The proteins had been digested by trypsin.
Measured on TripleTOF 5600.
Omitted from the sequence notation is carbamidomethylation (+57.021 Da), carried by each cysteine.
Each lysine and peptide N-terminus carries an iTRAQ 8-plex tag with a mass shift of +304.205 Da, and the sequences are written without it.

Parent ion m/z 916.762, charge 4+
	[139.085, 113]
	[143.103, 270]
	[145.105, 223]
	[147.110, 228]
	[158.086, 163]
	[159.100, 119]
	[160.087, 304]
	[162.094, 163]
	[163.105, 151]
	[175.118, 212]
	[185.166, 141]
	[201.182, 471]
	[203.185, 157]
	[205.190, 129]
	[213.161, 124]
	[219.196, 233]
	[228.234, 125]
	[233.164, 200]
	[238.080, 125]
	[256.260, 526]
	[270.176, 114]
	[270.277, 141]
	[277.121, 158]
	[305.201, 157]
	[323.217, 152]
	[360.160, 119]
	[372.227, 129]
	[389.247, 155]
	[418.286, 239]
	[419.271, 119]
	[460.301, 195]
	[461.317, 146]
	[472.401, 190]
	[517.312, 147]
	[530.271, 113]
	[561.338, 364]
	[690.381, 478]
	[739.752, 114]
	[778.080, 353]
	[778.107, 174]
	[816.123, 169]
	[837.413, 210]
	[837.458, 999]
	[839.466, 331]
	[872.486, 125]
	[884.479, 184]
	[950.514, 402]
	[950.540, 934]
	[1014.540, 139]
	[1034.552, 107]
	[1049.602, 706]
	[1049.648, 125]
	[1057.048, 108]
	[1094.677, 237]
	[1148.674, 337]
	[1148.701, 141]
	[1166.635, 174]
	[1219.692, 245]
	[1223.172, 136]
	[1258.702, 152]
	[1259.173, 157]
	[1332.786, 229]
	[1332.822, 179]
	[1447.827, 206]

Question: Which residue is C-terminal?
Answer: Arginine, i.e. R.

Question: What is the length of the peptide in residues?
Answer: 24 amino acid residues.

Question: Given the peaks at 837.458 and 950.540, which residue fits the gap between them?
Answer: The interval measures 113.082 and matches leucine or isoleucine (L/I), residue mass 113.084.

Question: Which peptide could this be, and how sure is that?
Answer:
#1 IKEDEDDKTVMDLAVVLFETATLR (high, 99%)

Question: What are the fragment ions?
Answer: y1 = 175.118, int. VL-CO = 185.166, int. VL = 213.161, int. FE = 277.121, int. MDL = 360.160, y3-NH3 = 372.227, y3 = 389.247, y5 = 561.338, y6 = 690.381, b11^3+ = 739.752, b12^3+ = 778.080, y7 = 837.458, y15^2+ = 839.466, b15^3+ = 872.486, y8 = 950.540, y9 = 1049.602, b4 = 1094.677, y10 = 1148.674, b12^2+ = 1166.635, y11 = 1219.692, b13^2+ = 1223.172, b14^2+ = 1258.702, y12 = 1332.786, y13 = 1447.827